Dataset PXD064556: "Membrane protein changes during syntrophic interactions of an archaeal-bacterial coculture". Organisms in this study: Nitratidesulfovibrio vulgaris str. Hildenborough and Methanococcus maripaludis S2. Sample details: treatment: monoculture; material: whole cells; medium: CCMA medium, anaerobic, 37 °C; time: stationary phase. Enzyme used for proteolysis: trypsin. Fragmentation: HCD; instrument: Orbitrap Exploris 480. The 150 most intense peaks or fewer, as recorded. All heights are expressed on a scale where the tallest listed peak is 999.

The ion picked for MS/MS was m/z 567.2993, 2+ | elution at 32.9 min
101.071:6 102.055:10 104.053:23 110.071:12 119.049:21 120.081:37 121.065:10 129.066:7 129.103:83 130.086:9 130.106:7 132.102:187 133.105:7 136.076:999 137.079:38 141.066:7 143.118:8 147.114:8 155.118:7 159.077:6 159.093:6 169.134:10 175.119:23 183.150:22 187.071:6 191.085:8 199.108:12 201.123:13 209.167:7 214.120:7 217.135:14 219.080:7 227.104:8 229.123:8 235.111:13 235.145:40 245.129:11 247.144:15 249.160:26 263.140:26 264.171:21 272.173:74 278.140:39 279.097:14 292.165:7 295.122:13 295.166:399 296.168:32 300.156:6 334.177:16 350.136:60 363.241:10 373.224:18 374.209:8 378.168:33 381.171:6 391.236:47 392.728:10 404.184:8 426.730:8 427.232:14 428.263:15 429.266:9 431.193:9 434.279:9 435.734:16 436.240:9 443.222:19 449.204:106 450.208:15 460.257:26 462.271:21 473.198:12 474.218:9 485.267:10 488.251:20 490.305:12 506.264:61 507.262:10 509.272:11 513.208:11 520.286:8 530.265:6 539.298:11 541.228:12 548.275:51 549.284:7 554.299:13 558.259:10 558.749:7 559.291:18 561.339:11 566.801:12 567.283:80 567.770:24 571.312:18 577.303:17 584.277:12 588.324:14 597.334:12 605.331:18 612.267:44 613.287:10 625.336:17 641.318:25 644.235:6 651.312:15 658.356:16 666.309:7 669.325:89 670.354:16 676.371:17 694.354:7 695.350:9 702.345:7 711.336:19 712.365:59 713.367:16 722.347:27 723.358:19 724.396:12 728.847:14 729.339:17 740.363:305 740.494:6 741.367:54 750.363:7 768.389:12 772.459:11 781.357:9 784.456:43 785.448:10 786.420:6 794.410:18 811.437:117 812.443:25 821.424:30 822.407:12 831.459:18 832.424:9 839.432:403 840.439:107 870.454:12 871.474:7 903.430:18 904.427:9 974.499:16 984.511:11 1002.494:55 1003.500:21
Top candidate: YVDYAVYLK
P(correct): 85%
Other contenders: none found
Chemical formula: C56H80N10O15
Mass error: +3.2 ppm
Backbone bonds with an ion: 6 of 8
From protein: Hydroxymethylglutaryl-CoA synthase (MMP1211, Q6LXY3)
Precursor neutral mass: 1132.584 Da
Residues the ladder does not order: Y1-V2, Y7-L8
Peak labels:
mz,ion
136.076,Imm-Y
449.204,internal-VDYA
129.103,y1-H2O
350.136,internal-DYA
612.267,b5
235.145,a2
137.079,Imm-Y M+1
378.168,b3
263.140,b2
711.336,b6
334.177,internal-YAV
450.208,internal-VDYA M+1
427.232,y7-H2O++
541.228,b4
584.277,a5
245.129,b2-H2O
130.086,y1-NH3
147.114,y1
130.106,y1-H2O M+1